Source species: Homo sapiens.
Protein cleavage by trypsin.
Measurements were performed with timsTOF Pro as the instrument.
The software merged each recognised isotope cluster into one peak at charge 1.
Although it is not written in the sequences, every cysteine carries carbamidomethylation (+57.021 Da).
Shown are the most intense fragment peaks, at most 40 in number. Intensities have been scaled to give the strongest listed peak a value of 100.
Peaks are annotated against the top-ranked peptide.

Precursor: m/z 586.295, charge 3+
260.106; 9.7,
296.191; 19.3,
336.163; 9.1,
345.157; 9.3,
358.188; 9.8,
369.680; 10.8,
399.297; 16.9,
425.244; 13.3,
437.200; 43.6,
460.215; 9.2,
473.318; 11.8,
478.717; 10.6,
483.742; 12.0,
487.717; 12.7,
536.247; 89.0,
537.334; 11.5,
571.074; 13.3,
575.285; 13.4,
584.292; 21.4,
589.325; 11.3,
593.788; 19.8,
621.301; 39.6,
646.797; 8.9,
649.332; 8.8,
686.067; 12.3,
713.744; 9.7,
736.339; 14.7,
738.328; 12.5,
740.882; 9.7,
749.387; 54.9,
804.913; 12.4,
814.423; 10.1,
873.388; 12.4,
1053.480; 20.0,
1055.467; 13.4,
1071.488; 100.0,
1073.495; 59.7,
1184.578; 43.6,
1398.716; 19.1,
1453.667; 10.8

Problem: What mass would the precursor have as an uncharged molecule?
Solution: 1755.863 Da, calculated as (m/z − 1.00728) × 3.

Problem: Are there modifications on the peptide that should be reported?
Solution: None.

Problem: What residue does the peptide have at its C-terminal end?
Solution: That is arginine (R).

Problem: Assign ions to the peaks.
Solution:
y5	621.301
y6 +D	736.339
y7 +H	873.388
y7++	437.200
y8++ +T	487.717
y9 +P	1071.488
y9++	536.247
y10 +I	1184.578
y11++ +L	649.332
y12 +T	1398.716
y13++ +V	749.387
b2 +MQ	260.106
b4 +VT	460.215
y8-H2O++	478.717
y9-H2O	1053.480
y13-NH3++	740.882
y14-NH3++	804.913

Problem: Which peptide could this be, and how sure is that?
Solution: MQVTLIPTHDSEVMR
Match probability: 99%

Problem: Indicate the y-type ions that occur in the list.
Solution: y5, y6, y7, y8, y9, y10, y11, y12 and y13.

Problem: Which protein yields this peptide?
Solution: Microtubule-associated protein 1B (MAP1B, P46821), residues 2416 to 2430.

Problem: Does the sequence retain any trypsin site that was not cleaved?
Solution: None were missed.